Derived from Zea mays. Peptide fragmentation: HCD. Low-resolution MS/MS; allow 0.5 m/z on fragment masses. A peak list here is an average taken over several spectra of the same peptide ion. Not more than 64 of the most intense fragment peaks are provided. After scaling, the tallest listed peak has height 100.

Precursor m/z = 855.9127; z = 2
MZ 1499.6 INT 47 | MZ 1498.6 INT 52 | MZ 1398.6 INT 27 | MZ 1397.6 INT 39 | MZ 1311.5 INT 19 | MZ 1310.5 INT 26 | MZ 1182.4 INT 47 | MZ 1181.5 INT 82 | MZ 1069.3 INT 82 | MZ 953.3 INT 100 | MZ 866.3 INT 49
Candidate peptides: {"IVTSEIDSGLNDEYR": 0.90}
Chemical formula: C72H115N19O29
Theoretical neutral mass: 1709.8108 Da
Share of listed intensity explained: 86%
Order taken from the database: I1-V2, I6-D7, G9-R15
Assignments:
866.3 → y7+
953.3 → y8+
1181.5 → y10+
1310.5 → y11+
1397.6 → y12+
1498.6 → y13+
1182.4 → y10+ isotope
1311.5 → y11+ isotope
1398.6 → y12+ isotope
1499.6 → y13+ isotope